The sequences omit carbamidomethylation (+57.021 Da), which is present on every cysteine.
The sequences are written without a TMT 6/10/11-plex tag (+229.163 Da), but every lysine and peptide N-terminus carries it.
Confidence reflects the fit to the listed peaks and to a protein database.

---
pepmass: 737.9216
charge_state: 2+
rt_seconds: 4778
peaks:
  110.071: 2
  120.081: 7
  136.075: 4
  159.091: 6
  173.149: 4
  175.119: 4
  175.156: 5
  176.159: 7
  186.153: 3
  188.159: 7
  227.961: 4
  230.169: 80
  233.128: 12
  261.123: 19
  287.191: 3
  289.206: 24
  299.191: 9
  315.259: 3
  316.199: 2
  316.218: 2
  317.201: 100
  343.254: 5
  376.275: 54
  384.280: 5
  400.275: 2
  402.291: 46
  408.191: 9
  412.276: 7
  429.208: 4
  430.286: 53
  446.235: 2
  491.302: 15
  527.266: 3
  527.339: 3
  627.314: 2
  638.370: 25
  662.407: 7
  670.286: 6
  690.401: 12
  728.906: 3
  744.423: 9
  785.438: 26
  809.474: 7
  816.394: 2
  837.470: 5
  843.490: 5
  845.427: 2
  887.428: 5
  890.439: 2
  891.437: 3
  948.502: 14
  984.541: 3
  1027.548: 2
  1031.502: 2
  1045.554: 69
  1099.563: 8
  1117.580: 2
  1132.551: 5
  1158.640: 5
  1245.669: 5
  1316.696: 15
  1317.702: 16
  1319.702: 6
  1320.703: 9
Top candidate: SIPYFFDK
Conf.: 99%
Formula: C67[13C]8H109N11[15N]2O17 | Monoisotopic mass: 1473.8273 Da | Error: +0.9 ppm | Matched intensity: 78% | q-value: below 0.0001 | Protein match: Elongation factor 1-gamma (eEF1gamma, Q9NJH0) | Position in protein: 301-308 | Measured neutral mass: 1473.829 Da
Fragment matches:
120.08  imm. F
136.08  imm. Y
230.17  whole tag
233.13  internal PY-CO
261.12  internal PY
289.21  a_1
317.20  b_1
376.28  y_1
402.29  a_2
408.19  internal PYF
412.28  b_2-H2O
430.29  b_2
491.30  y_2
527.34  b_3
638.37  y_3
662.41  a_4
670.29  internal PYFFD
690.40  b_4
785.44  y_4
809.47  a_5
837.47  b_5
948.50  y_5
984.54  b_6
1027.55  y_6-H2O
1045.55  y_6
1099.56  b_7
1158.64  y_7

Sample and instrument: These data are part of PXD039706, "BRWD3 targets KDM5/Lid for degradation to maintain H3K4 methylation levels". In terms of species, the sample is from Drosophila melanogaster. Digestion was done with trypsin. Instrument: Orbitrap Fusion, HCD.